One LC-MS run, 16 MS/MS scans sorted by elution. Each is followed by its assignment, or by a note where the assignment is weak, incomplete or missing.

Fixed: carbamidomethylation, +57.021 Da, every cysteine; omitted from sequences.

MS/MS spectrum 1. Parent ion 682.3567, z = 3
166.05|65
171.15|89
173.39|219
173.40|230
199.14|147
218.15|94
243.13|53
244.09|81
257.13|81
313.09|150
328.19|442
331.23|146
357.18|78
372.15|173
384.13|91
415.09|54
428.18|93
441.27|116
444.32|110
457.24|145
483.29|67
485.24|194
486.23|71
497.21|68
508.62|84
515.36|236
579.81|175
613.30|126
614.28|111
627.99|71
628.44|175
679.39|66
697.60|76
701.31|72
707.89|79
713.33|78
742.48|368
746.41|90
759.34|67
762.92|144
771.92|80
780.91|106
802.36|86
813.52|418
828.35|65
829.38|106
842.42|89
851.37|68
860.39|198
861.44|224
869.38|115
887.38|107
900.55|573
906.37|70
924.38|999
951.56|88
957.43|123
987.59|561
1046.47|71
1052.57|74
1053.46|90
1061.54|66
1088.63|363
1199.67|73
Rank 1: GAQDLQ(deam)GSAQTSSANLAIIAK (prob. 55%); alternatively GAQDLQGSAQ(deam)TSSANLAIIAK (prob. 30%)
Positional isomers that this scan does not fully resolve.
Protein: NMT1/THI5 like protein (FEAC_16880, A0A0D8FTJ8)
Identified fragments for the first candidate: 218.15 [y(2)]; 243.13 [internal LQ(deam)]; 244.09 [internal QD]; 257.13 [b(3)]; 331.23 [y(3)]; 357.18 [internal QDL]; 372.15 [b(4)]; 444.32 [y(4)]; 457.24 [a(5)]; 485.24 [b(5)]; 515.36 [y(5)]; 614.28 [b(6)]; 628.44 [y(6)]; 707.89 [y(15)-NH3 2+]; 742.48 [y(7)]; 771.92 [y(16)-H2O 2+]; 780.91 [y(16) 2+]; 813.52 [y(8)]; 829.38 [b(9)]; 900.55 [y(9)]; 957.43 [b(10)]; 987.59 [y(10)]; 1088.63 [y(11)]; 1199.67 [y(12)-NH3]

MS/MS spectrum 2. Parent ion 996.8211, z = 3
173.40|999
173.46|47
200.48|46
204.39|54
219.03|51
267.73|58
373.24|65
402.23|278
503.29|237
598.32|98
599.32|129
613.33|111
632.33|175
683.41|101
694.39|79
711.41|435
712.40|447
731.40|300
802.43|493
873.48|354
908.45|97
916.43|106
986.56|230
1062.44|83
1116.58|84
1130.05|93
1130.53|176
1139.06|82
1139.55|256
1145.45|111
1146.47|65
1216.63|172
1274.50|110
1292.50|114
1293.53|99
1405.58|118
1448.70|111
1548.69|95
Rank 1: LLEQAGVPSSNAN(deam)SATCATELAAVQ(deam)TPTGK (prob. 25%); alternatively LLEQAGVPSSN(deam)ANSATCATELAAVQ(deam)TPTGK (prob. 25%); alternatively LLEQ(deam)AGVPSSNANSATCATELAAVQ(deam)TPTGK (prob. 20%)
Positional isomers that this scan does not fully resolve.
Identified fragments for the first candidate: 402.23 [y(4)]; 503.29 [y(5)]; 632.33 [y(6)]; 683.41 [a(7)]; 711.41 [b(7)]; 731.40 [y(7)]; 802.43 [y(8)]; 873.48 [y(9)]; 986.56 [y(10)]; 1130.53 [y(23)-H2O 2+]

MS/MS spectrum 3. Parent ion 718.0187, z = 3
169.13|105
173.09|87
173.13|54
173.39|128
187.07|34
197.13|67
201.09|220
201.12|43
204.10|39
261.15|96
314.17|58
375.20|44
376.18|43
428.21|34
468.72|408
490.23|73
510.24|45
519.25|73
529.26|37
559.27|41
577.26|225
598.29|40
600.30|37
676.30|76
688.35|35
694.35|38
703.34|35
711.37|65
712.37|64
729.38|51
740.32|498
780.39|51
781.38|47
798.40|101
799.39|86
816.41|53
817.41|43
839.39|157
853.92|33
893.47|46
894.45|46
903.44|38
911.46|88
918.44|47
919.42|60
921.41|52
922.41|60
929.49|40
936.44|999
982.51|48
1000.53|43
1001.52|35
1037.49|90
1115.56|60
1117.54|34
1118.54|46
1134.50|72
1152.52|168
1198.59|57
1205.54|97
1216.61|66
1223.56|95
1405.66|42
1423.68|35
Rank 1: AELNTSLSLAN(deam)TPVYSN(deam)NNK (prob. 55%); alternatively AELNTSLSLAN(deam)TPVYSNN(deam)NK (prob. 40%); alternatively AELNTSLSLAN(deam)TPVYSNNN(deam)K (prob. 5%)
Positional isomers that this scan does not fully resolve.
Protein: Periplasmic oligopeptide-binding protein (oppA, A0A0D8FXN5)
Identified fragments for the first candidate: 169.13 [internal PV-CO]; 173.09 [a(2)]; 173.13 [internal SL-CO]; 187.07 [internal AN(deam)]; 197.13 [internal PV]; 201.09 [b(2)]; 201.12 [internal SL]; 261.15 [y(2)]; 314.17 [b(3)]; 375.20 [y(3)]; 428.21 [b(4)]; 468.72 [y(8) 2+]; 490.23 [y(4)]; 510.24 [y(9)-H2O 2+]; 519.25 [y(9) 2+]; 529.26 [b(5)]; 577.26 [y(5)]; 676.30 [internal PVYSN(deam)N]; 703.34 [y(13)-H2O 2+]; 711.37 [b(7)-H2O]; 729.38 [b(7)]; 740.32 [y(6)]; 798.40 [b(8)-H2O]; 799.39 [b(8)-NH3]; 816.41 [b(8)]; 839.39 [y(7)]; 853.92 [y(16)-H2O 2+]; 918.44 [y(8)-H2O]; 919.42 [y(8)-NH3]; 929.49 [b(9)]; 936.44 [y(8)]; 982.51 [b(10)-H2O]; 1000.53 [b(10)]; 1037.49 [y(9)]; 1115.56 [b(11)]; 1134.50 [y(10)-H2O]; 1152.52 [y(10)]; 1198.59 [b(12)-H2O]; 1205.54 [y(11)-H2O]; 1216.61 [b(12)]; 1223.56 [y(11)]; 1405.66 [y(13)-H2O]; 1423.68 [y(13)]

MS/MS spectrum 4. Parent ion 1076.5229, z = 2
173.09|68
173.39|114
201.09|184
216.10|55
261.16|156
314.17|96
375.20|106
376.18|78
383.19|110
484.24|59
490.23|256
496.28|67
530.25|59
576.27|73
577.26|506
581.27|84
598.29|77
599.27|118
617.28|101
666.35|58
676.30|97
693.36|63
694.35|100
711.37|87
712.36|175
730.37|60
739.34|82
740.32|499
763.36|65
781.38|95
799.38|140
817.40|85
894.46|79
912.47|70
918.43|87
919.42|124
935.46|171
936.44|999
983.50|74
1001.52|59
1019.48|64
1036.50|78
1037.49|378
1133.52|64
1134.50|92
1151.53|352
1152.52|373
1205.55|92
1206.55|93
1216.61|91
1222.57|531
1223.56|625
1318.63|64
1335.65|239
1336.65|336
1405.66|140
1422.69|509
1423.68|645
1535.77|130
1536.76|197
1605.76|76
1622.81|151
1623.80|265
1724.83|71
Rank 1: AELN(deam)TSLSLANTPVYSNN(deam)NK (prob. 60%); alternatively AELN(deam)TSLSLANTPVYSN(deam)NNK (prob. 30%)
Positional isomers that this scan does not fully resolve.
Protein: Periplasmic oligopeptide-binding protein (oppA, A0A0D8FXN5)
Identified fragments for the first candidate: 173.09 [a(2)]; 201.09 [b(2)]; 216.10 [internal NT]; 261.16 [y(2)]; 314.17 [b(3)]; 376.18 [y(3)]; 490.23 [y(4)]; 530.25 [b(5)]; 576.27 [y(10) 2+]; 577.26 [y(5)]; 599.27 [b(6)-H2O]; 617.28 [b(6)]; 676.30 [internal PVYSNN(deam)]; 712.36 [b(7)-H2O]; 730.37 [b(7)]; 740.32 [y(6)]; 799.38 [b(8)-H2O]; 817.40 [b(8)]; 912.47 [b(9)-H2O]; 918.43 [y(8)-H2O]; 919.42 [y(8)-NH3]; 936.44 [y(8)]; 983.50 [b(10)-H2O]; 1001.52 [b(10)]; 1019.48 [y(9)-H2O]; 1037.49 [y(9)]; 1133.52 [y(10)-H2O]; 1134.50 [y(10)-NH3]; 1151.53 [y(10)]; 1205.55 [y(11)-NH3]; 1206.55 [y(11)-NH3 13C]; 1216.61 [b(12)]; 1222.57 [y(11)]; 1223.56 [y(11) 13C]; 1318.63 [y(12)-NH3]; 1335.65 [y(12)]; 1336.65 [y(12) 13C]; 1405.66 [y(13)-NH3]; 1422.69 [y(13)]; 1535.77 [y(14)]; 1536.76 [y(14) 13C]; 1605.76 [y(15)-NH3]; 1622.81 [y(15)]; 1623.80 [y(15) 13C]

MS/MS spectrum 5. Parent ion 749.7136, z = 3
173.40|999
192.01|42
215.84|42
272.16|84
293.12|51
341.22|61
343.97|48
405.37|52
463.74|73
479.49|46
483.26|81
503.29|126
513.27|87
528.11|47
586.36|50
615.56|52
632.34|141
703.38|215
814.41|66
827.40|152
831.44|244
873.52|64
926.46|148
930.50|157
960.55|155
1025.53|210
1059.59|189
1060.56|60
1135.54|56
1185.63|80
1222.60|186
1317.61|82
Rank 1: PQSGLSAADVVYEVQAEGGITR (prob. 90%)
PTMs: none | Elemental formula: C96H155N27O35 | Mass error: +0.5 ppm | Intensity explained: 45% | Protein: Putative lipoprotein YerB (yerB, A0A0D8FX20)
Identified fragments: 272.16 [internal LSA]; 293.12 [internal YE]; 483.26 [b(5)]; 503.29 [y(5)]; 632.34 [y(6)]; 703.38 [y(7)]; 814.41 [y(8)-NH3]; 827.40 [b(9)]; 831.44 [y(8)]; 926.46 [b(10)]; 930.50 [y(9)]; 1025.53 [b(11)]; 1222.60 [y(11)]

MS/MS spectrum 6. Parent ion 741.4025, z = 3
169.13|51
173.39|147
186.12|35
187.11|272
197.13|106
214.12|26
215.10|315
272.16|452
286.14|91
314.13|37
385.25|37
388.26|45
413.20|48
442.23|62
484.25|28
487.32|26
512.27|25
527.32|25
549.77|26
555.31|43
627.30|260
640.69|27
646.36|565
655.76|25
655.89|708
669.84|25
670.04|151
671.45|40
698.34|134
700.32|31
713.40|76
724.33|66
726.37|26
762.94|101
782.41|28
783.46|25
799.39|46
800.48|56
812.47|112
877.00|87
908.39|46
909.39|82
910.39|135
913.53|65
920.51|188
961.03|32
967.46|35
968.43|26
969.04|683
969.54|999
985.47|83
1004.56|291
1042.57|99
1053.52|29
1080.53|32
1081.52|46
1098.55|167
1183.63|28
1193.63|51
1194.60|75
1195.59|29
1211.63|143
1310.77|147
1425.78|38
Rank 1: DVAPSEVVN(deam)PGDKIEALVLQK (prob. 99%)
PTMs: deamidation on N9 | Elemental formula: C98H164N24O34 | Mass error: +0.7 ppm | Intensity explained: 68% | Protein: 30S ribosomal protein S1 (rpsA, A0A0D8FSJ1)
Identified fragments: 187.11 [a(2)]; 215.10 [b(2)]; 286.14 [b(3)]; 314.13 [internal PSE]; 388.26 [y(3)]; 413.20 [internal PSEV]; 487.32 [y(4)]; 512.27 [internal PSEVV]; 627.30 [internal PSEVVN(deam)]; 646.36 [y(18) 3+]; 655.89 [y(12) 2+]; 670.04 [y(19) 3+]; 671.45 [y(6)]; 698.34 [b(7)]; 713.40 [y(13) 2+]; 762.94 [y(14) 2+]; 783.46 [y(7)-NH3]; 812.47 [y(15) 2+]; 877.00 [y(16) 2+]; 920.51 [y(17) 2+]; 969.04 [y(18) 2+]; 969.54 [y(18) 2+ 13C]; 1004.56 [y(19) 2+]; 1310.77 [y(12)]

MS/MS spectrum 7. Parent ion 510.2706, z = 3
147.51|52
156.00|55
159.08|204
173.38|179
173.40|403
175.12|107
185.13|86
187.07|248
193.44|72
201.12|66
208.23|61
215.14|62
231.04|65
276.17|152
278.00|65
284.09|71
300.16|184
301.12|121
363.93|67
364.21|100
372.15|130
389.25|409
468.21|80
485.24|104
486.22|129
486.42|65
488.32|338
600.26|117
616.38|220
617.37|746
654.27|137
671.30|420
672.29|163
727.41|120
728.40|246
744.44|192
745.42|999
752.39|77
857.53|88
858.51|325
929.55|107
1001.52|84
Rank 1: DAIADNALQQ(deam)VLTR (prob. 80%); alternatively DAIADNALQ(deam)QVLTR (prob. 15%)
Positional isomers that this scan does not fully resolve.
Protein: Isocitrate dehydrogenase [NADP] (icd2, A0A0D8FUQ2)
Identified fragments for the first candidate: 159.08 [a(2)]; 175.12 [y(1)]; 185.13 [internal AI]; 187.07 [b(2)]; 215.14 [internal LT]; 276.17 [y(2)]; 300.16 [b(3)]; 301.12 [internal ADN]; 364.21 [y(6)-H2O 2+]; 372.15 [internal ADNA]; 389.25 [y(3)]; 486.22 [b(5)]; 488.32 [y(4)]; 600.26 [b(6)]; 617.37 [y(5)]; 654.27 [b(7)-NH3]; 671.30 [b(7)]; 727.41 [y(6)-H2O]; 728.40 [y(6)-NH3]; 745.42 [y(6)]; 858.51 [y(7)]; 929.55 [y(8)]

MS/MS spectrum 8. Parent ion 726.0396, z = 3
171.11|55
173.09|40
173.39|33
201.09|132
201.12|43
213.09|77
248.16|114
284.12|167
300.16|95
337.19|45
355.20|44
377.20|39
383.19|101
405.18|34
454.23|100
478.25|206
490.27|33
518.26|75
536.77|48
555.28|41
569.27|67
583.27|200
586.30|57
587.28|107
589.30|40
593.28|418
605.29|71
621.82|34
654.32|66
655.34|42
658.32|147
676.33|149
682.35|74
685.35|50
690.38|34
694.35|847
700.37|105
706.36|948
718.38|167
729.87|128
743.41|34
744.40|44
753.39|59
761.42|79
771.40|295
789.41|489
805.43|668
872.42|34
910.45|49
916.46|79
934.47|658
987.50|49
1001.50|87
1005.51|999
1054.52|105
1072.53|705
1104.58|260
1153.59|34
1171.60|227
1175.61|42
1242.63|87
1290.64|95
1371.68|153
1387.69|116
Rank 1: LSGPYSLAPN(deam)AVAEVIDTQ(deam)TK (prob. 99%)
PTMs: deamidation on N10 and deamidation on Q19 | Elemental formula: C96H154N22O35 | Mass error: +1.0 ppm | Intensity explained: 90% | Protein: Uncharacterized protein (FEAC_09450, A0A0D8FVC6)
Identified fragments: 171.11 [internal AV]; 173.09 [internal AE-CO]; 201.09 [internal AE]; 201.12 [b(2)]; 213.09 [internal PN(deam)]; 248.16 [y(2)]; 284.12 [internal APN(deam)]; 300.16 [internal VAE]; 337.19 [b(4)-H2O]; 355.20 [b(4)]; 383.19 [internal PN(deam)AV]; 405.18 [internal SGPY]; 454.23 [internal PN(deam)AVA]; 478.25 [y(4)]; 490.27 [a(5)]; 518.26 [b(5)]; 583.27 [internal PN(deam)AVAE]; 587.28 [b(6)-H2O]; 593.28 [y(5)]; 605.29 [b(6)]; 685.35 [y(13)-H2O 2+]; 690.38 [a(7)]; 694.35 [y(13) 2+]; 700.37 [b(7)-H2O]; 706.36 [y(6)]; 718.38 [b(7)]; 729.87 [y(14) 2+]; 761.42 [a(8)]; 771.40 [b(8)-H2O]; 789.41 [b(8)]; 805.43 [y(7)]; 916.46 [y(8)-H2O]; 934.47 [y(8)]; 987.50 [y(9)-H2O]; 1001.50 [b(10)]; 1005.51 [y(9)]; 1054.52 [b(11)-H2O]; 1072.53 [b(11)]; 1104.58 [y(10)]; 1153.59 [b(12)-H2O]; 1171.60 [b(12)]; 1175.61 [y(11)]; 1242.63 [b(13)]; 1290.64 [y(12)]; 1371.68 [b(14)]; 1387.69 [y(13)]

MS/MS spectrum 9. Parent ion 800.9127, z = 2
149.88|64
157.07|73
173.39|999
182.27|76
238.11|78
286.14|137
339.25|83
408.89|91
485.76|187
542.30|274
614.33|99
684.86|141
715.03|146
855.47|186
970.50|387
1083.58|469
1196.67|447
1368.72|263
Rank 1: RIAGSELQN(deam)LLGDVD (prob. 90%)
PTMs: deamidation on N9 | Elemental formula: C67H113N19O26 | Mass error: +0.3 ppm | Intensity explained: 62% | Protein: Proteasome subunit alpha 2 (prcA2, A0A0D8FY35)
Identified fragments: 286.14 [internal LGD]; 485.76 [b(9) 2+]; 542.30 [b(10) 2+]; 614.33 [b(6)]; 684.86 [b(13) 2+]; 855.47 [b(8)]; 970.50 [b(9)]; 1083.58 [b(10)]; 1196.67 [b(11)]; 1368.72 [b(13)]

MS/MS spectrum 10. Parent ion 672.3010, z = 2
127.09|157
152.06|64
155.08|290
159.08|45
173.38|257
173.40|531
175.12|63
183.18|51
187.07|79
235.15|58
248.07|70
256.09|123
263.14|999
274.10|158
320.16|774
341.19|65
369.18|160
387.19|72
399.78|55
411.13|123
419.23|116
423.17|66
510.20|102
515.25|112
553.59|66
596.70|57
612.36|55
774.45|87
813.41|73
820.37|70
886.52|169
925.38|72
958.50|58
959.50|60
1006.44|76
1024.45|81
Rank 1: DASLQSCYVGPF (prob. 99%)
PTMs: only the fixed ones | Elemental formula: C59H86N14O20S | Mass error: +0.8 ppm | Intensity explained: 67% | Protein: Glucose-1-phosphate thymidylyltransferase (rmlA, A0A0D8FY68) | Cleavage: one end was not made by the enzyme
Identified fragments: 127.09 [internal GP-CO]; 155.08 [internal GP]; 159.08 [a(2)]; 187.07 [b(2)]; 248.07 [internal SC]; 256.09 [b(3)-H2O]; 263.14 [y(2)]; 274.10 [b(3)]; 320.16 [y(3)]; 369.18 [b(4)-H2O]; 387.19 [b(4)]; 411.13 [internal SCY]; 419.23 [y(4)]; 423.17 [internal CYV]; 510.20 [internal SCYV]; 515.25 [b(5)]; 925.38 [b(8)]; 1006.44 [b(9)-H2O]; 1024.45 [b(9)]

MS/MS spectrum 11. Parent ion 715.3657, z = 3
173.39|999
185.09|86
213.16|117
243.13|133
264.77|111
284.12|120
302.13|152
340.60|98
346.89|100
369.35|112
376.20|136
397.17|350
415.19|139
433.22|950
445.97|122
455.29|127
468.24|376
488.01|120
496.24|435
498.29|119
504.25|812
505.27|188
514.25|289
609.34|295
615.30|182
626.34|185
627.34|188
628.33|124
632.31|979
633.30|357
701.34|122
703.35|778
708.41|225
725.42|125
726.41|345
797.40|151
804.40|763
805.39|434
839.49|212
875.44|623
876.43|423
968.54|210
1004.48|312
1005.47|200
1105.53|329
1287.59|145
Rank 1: Q(deam)GLDVIVIEATEATAQAGSNR (prob. 99%)
PTMs: deamidation on Q1 | Elemental formula: C89H150N26O35 | Mass error: -0.2 ppm | Intensity explained: 60% | Protein: 3-hydroxybutyryl-CoA dehydrogenase (fadB21, A0A0D8FYK9)
Identified fragments: 213.16 [internal VI]; 243.13 [internal IE]; 376.20 [y(3)]; 397.17 [b(4)-H2O]; 415.19 [b(4)]; 433.22 [y(4)]; 455.29 [internal IVIE]; 496.24 [b(5)-H2O]; 504.25 [y(5)]; 514.25 [b(5)]; 627.34 [b(6)]; 632.31 [y(6)]; 701.34 [y(14)-NH3 2+]; 703.35 [y(7)]; 726.41 [b(7)]; 804.40 [y(8)]; 839.49 [b(8)]; 875.44 [y(9)]; 968.54 [b(9)]; 1004.48 [y(10)]; 1105.53 [y(11)]

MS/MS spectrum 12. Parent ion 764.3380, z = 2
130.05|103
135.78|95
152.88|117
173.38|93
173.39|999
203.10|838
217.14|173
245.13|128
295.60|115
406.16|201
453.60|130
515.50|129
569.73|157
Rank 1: MIFEEFEGNLDPS (prob. 60%)
Identified fragments: 203.10 [y(2)]; 217.14 [a(2)]; 245.13 [b(2)]; 406.16 [internal FEE]

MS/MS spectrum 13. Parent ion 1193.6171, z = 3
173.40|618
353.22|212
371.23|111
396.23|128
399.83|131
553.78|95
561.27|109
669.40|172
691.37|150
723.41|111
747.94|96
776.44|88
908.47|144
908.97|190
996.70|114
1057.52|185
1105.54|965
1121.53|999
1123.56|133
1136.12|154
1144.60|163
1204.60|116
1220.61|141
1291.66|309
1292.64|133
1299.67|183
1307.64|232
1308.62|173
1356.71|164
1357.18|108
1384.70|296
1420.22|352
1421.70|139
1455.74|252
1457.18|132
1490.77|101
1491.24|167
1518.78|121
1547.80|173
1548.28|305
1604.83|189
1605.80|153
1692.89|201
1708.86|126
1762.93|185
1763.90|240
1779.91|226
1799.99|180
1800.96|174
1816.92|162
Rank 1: AVSLLNAAAGN(deam)GIAHTMVAPALNLSVPM(ox)WGLSGTEK (prob. 35%); alternatively AVSLLNAAAGNGIAHTMVAPALN(deam)LSVPM(ox)WGLSGTEK (prob. 25%); alternatively AVSLLNAAAGNGIAHTMVAPALN(deam)LSVPMW(ox)GLSGTEK (prob. 5%)
Positional isomers that this scan does not fully resolve.
Identified fragments for the first candidate: 353.22 [b(4)-H2O]; 371.23 [b(4)]; 396.23 [internal PALN]; 561.27 [y(10) 2+]; 669.40 [b(7)]; 691.37 [y(7)]; 723.41 [b(8)-NH3]; 908.47 [y(17) 2+]; 908.97 [y(17) 2+ 13C]; 1121.53 [y(10)]; 1204.60 [y(23)-H2O 2+]; 1220.61 [y(11)]; 1307.64 [y(12)]; 1384.70 [y(27) 2+]; 1420.22 [y(28) 2+]; 1455.74 [y(29) 2+]; 1491.24 [y(30) 2+]; 1548.28 [y(31) 2+]; 1604.83 [y(32) 2+]; 1692.89 [b(18)]; 1763.90 [b(19)]

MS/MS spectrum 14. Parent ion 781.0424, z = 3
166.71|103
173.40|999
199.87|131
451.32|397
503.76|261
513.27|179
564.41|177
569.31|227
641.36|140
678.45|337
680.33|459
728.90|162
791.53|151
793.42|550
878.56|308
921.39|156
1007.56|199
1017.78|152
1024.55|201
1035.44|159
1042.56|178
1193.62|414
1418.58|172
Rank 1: ITDVDDFDQVDATLLTAMQ(deam)TK (prob. 80%)
Identified fragments: 680.33 [y(6)]; 793.42 [y(7)]; 921.39 [b(8)]; 1007.56 [y(9)]; 1193.62 [y(11)]

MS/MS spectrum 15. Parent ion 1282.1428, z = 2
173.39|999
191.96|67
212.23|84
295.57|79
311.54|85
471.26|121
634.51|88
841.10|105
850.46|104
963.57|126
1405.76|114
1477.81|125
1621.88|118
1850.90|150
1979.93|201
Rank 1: TAGQIIEDDGSAEAEIINYLAQ(deam)IK (prob. 45%); alternatively TAGQIIEDDGSAEAEIIN(deam)YLAQIK (prob. 40%)
Positional isomers that this scan does not fully resolve.
Protein: Electron transfer flavoprotein subunit beta (etfB2, A0A0D8FTU7)
Identified fragments for the first candidate: 471.26 [b(5)]; 850.46 [y(7)]; 963.57 [y(8)]; 1405.76 [y(12)]; 1850.90 [y(17)]; 1979.93 [y(18)]

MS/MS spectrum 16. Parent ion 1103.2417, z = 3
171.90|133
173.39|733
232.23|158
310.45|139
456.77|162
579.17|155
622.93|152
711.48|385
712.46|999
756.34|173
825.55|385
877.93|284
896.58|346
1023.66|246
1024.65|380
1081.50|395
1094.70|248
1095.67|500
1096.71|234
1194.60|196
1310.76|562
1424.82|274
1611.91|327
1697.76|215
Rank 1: AMTTFSSQQVLM(ox)QAGVGMLSQAQALPQ(deam)LILK (prob. 70%); alternatively AMTTFSSQQVLMQAGVGM(ox)LSQAQALPQ(deam)LILK (prob. 10%)
Positional isomers that this scan does not fully resolve.
Identified fragments for the first candidate: 712.46 [y(6)]; 825.55 [y(7)]; 896.58 [y(8)]; 1024.65 [y(9)]; 1081.50 [b(10)]; 1095.67 [y(10)]; 1194.60 [b(11)]; 1310.76 [y(12)]; 1611.91 [y(15)]

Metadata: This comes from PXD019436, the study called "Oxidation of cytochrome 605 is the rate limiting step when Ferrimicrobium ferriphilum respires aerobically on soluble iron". In terms of species, the sample is from Ferrimicrobium acidiphilum DSM 19497. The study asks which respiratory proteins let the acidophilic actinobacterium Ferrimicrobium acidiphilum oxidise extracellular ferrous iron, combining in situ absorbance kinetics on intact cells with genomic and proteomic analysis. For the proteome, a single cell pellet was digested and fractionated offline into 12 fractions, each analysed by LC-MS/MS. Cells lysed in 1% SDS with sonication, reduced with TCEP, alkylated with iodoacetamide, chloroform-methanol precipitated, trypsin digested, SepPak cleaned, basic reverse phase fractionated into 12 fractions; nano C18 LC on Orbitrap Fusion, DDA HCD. Sample conditions: run type: fraction series; strain: DSM 19497; material: cells; fraction: basic reverse phase fraction 08. Protein digestion was performed with trypsin. Instrument: Orbitrap Fusion; fragmentation: HCD.